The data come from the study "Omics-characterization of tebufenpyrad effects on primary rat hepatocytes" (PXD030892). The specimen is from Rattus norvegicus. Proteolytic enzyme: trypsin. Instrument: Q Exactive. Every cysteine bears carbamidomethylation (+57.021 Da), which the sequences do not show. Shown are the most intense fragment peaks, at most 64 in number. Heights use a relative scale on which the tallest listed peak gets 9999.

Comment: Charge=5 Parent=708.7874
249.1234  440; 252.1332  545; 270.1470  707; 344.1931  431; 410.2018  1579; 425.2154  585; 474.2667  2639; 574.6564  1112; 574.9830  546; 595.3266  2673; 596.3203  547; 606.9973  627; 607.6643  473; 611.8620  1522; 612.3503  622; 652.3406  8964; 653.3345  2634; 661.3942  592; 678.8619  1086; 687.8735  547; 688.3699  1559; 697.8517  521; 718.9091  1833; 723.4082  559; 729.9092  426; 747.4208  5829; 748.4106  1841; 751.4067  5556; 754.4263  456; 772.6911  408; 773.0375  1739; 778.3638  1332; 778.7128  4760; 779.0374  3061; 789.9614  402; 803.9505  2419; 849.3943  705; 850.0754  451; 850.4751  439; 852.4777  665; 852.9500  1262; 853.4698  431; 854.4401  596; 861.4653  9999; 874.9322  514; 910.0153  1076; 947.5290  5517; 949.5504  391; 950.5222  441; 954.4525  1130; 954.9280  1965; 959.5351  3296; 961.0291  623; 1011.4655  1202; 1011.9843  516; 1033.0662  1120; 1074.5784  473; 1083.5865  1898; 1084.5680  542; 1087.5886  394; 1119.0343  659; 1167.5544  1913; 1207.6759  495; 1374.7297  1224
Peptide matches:
1. KKRPIHLSFDVDGLDPVFTPATGTPVVGGLSYR (secure)
Modified residues: none
Elemental formula: C162H255N43O46
Monoisotopic mass: 3538.8936 Da
Share of listed intensity explained: 63%
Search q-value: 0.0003
Protein match: Arginase-1 (Arg1, P07824)
Residues: 223-255
Measured neutral mass: 3538.901 Da
Peak assignments:
249.1234: FT internal
252.1332: TPA-H2O internal
270.1470: TPA internal
425.2154: y(3)
474.2667: y(9)^2
574.6564: b(15)^3
595.3266: y(5)
606.9973: b(16)^3
611.8620: b(10)^2
652.3406: y(6)
661.3942: b(11)^2
678.8619: y(14)-H2O^2
687.8735: y(14)^2
718.9091: b(12)^2
747.4208: b(13)^2
751.4067: y(7)
803.9505: b(14)^2
850.4751: y(8)
852.4777: b(15)-H2O^2
852.9500: b(15)-NH3^2
861.4653: b(15)^2
947.5290: y(9)
950.5222: b(17)-H2O^2
959.5351: b(17)^2
1033.0662: b(18)^2
1074.5784: b(19)-H2O^2
1083.5865: b(19)^2
1087.5886: y(11)-H2O
1374.7297: y(14)